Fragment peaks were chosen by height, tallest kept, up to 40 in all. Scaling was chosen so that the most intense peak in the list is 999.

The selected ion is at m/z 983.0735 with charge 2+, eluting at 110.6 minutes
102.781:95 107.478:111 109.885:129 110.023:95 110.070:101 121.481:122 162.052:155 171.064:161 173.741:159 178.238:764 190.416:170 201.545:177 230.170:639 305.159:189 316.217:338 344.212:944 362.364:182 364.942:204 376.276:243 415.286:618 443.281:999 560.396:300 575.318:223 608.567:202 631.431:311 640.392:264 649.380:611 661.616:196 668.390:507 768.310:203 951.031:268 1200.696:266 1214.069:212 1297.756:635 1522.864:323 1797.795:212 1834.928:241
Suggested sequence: [TMT6plex]-NVPQPPETEIALAK[TMT6plex]
Assignment confidence: 0.99
Modifications: a TMT 6/10/11-plex tag on the N-terminus and a TMT 6/10/11-plex tag on K14; Mass error: -1.2 ppm; Matched intensity: 60%; Bond coverage: 7 of 13; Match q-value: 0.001; Organism: Felis catus; Residues the ladder does not order: P3-Q4, P6-I10, L12-A13
Annotated peaks:
m/z 376.276: y1 +K[TMT6plex]
m/z 560.396: y3 +LA
m/z 631.431: y4 +A
m/z 1200.696: y9
m/z 1297.756: y10 +P
m/z 649.380: y10 2+
m/z 1522.864: y12 +PQ
m/z 344.212: b1 +[TMT6plex]-N
m/z 443.281: b2 +V
m/z 668.390: b4 +PQ
m/z 316.217: a1
m/z 415.286: a2
m/z 640.392: a4
m/z 230.170: intact tag

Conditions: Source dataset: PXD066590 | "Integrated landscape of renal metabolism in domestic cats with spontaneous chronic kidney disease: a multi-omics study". Sample species: Felis catus. The sample: material: kidney cortex. Protein digestion was performed with trypsin. Acquisition was done on Orbitrap Fusion Lumos.